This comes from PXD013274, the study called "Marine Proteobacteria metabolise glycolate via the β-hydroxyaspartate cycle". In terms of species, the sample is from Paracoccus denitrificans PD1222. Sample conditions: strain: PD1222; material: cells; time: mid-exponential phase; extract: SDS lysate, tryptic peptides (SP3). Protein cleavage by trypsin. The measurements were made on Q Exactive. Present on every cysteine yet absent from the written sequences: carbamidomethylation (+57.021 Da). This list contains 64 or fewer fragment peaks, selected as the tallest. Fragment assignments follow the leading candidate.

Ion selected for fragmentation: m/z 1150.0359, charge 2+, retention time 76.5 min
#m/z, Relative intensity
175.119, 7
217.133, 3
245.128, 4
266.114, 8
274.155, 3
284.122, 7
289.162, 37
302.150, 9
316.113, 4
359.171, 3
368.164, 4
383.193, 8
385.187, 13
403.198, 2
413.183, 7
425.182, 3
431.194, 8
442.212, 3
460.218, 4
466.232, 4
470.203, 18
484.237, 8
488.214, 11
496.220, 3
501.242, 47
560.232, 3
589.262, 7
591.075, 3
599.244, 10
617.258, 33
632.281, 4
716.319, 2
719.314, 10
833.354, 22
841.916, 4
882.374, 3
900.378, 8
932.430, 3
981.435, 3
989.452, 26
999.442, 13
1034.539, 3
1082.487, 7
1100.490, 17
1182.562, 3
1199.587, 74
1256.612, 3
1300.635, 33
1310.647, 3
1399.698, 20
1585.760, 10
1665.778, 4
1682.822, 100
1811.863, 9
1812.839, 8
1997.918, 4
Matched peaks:
175.119  y1
289.162  y2
501.242  y4
632.281  y5
719.314  y6
833.354  y7
932.430  y8
989.452  y9
1199.587  y11
1300.635  y12
1399.698  y13
1585.760  y15
1682.822  y16
841.916  y16++
1811.863  y17
1997.918  y19
302.150  b3
359.171  b4
488.214  b5
617.258  b6
900.378  b9
999.442  b10
1100.490  b11
1182.562  y11-NH3
1665.778  y16-NH3
470.203  b5-H2O
599.244  b6-H2O
882.374  b9-H2O
981.435  b10-H2O
1082.487  b11-H2O
274.155  a3
460.218  a5
589.262  a6
217.133  int PF-CO
245.128  int PF
266.114  int EPG-H2O
284.122  int EPG
316.113  int GEE
383.193  int PGEV
431.194  int PFGE
560.232  int PFGEE
Sequences that fit: {"GPFGEEPGEVTPIGVNSMPDNR": 0.99}
Calculated mass: 2298.0587 Da; Backbone bonds with an ion: 16 of 21; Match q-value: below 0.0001; From protein: 3'(2'),5'-bisphosphate nucleotidase CysQ (cysQ, A1B4E7); Residues: 139-160; Residues the ladder does not order: G1-F3, G8-E9, P12-I13, P19-D20